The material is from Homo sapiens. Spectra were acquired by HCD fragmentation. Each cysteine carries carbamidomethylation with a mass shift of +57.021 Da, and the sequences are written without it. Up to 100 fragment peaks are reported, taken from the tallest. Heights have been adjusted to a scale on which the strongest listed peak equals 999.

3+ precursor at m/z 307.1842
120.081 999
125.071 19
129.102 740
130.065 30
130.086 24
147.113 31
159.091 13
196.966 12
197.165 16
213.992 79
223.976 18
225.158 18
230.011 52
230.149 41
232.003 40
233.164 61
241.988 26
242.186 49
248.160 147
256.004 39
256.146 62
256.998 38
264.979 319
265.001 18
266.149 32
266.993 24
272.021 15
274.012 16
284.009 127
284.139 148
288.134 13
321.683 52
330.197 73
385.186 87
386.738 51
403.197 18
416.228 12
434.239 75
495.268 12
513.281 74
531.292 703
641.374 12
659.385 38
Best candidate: FLKPWTK
ID confidence: high, 99%
Elemental formula: C47H70N10O9 | Error: -2.1 ppm | Matched intensity: 79% | Bond coverage: 6 of 6 | Protein match: N-acetylneuraminate lyase (NPL, Q9BXD5) | Order taken from the database: none
Ions assigned: {"147.113": "y1+", "248.160": "y2+", "434.239": "y3+", "531.292": "y4+", "266.149": "y4++", "659.385": "y5+", "330.197": "y5++", "386.738": "y6++", "129.102": "y1-H2O+", "130.086": "y1-NH3+", "230.149": "y2-H2O+", "416.228": "y3-H2O+", "513.281": "y4-H2O+", "641.374": "y5-H2O+", "321.683": "y5-NH3++", "233.164": "a2+", "242.186": "internal LK", "256.146": "internal PW-CO", "284.139": "internal PW", "288.134": "internal WT", "385.186": "internal PWT", "120.081": "F immonium", "159.091": "W immonium"}